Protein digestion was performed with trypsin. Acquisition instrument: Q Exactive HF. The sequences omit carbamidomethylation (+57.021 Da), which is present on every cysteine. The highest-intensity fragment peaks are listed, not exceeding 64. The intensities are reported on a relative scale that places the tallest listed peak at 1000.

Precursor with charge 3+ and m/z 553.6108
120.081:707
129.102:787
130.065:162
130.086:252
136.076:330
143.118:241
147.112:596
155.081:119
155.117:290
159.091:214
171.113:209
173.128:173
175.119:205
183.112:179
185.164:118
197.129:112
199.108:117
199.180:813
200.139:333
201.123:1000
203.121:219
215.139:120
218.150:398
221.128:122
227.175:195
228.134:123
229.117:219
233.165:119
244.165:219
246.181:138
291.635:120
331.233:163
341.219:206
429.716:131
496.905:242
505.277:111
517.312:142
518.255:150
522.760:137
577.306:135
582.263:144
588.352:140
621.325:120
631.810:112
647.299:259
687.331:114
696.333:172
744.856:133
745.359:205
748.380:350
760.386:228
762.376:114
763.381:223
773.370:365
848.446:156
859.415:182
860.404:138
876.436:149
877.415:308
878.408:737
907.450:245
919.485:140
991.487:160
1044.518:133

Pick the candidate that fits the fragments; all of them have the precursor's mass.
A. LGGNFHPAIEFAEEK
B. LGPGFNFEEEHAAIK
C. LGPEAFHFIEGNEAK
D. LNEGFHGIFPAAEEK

The answer is LGPEAFHFIEGNEAK, option C.

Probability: 99%
Explained peaks: 120.081 (immonium F); 129.102 (y(1)-H2O); 130.086 (y(1)-NH3); 143.118 (a(2)); 147.112 (y(1)); 171.113 (b(2)); 200.139 (y(2)-H2O); 201.123 (y(2)-NH3); 218.150 (y(2)); 496.905 (y(13)+++); 518.255 (y(5)); 522.760 (y(9)++); 582.263 (internal-PEAFH); 631.810 (y(11)++); 647.299 (y(6)); 687.331 (y(12)-H2O++); 696.333 (y(12)++); 744.856 (y(13)++); 745.359 (y(13)++ iso1); 760.386 (y(7)); 773.370 (y(14)++); 907.450 (y(8)); 1044.518 (y(9))